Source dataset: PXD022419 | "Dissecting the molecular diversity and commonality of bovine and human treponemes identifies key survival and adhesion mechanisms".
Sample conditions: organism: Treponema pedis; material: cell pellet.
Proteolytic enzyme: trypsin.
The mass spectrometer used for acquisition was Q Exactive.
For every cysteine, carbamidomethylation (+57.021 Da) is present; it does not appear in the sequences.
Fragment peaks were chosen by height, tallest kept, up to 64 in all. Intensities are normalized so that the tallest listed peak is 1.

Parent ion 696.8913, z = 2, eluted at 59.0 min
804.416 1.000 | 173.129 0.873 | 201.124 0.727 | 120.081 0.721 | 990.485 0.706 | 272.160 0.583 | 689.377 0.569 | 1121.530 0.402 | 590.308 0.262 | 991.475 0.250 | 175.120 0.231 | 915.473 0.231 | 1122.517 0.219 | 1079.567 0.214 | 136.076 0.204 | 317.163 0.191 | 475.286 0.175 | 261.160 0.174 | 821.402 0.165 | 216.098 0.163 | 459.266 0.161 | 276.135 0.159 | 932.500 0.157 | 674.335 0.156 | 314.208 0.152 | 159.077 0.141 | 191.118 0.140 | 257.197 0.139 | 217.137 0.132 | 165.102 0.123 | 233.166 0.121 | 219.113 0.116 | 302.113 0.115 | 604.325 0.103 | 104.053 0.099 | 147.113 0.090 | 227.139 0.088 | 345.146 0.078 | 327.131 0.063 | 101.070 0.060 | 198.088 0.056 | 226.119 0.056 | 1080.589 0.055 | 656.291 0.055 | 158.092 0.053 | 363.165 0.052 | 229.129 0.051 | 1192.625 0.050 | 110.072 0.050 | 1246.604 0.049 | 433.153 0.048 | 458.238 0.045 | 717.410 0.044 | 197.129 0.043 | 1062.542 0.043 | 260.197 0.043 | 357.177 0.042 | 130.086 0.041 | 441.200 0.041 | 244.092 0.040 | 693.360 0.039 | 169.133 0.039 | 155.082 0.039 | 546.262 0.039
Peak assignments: 147.113 -> y1 | 260.197 -> y2 | 475.286 -> y4 | 604.325 -> y5 | 717.410 -> y6 | 932.500 -> y8 | 1079.567 -> y9 | 201.124 -> b2 | 314.208 -> b3 | 130.086 -> y1-NH3 | 915.473 -> y8-NH3 | 458.238 -> y8-NH3^2 | 1062.542 -> y9-NH3 | 173.129 -> a2 | 357.177 -> internal-LEN | 363.165 -> internal-FQS | 101.070 -> Imm-Q | 120.081 -> Imm-F
Proposed sequence: SLIFQSLENTIK
ID confidence: 0.99
Next best: n/a
Chemical formula: C63H105N15O20
Calculated mass: 1391.7660 Da
Precursor mass error: +1.4 ppm
Matched intensity: 33%
Protein: Cobalt chelatase (cbiK, S5ZZG8)
Protein positions: 254-265
Neutral mass: 1391.768 Da
Order taken from the database: S1-L2, Q5-S6, N9-T10
Probably co-isolated: SAIMWDVMGGVAR (2+), giving 159.077 -> b2 | 175.120 -> y1 | 272.160 -> b3 | 459.266 -> y5 | 590.308 -> y6 | 689.377 -> y7 | 990.485 -> y9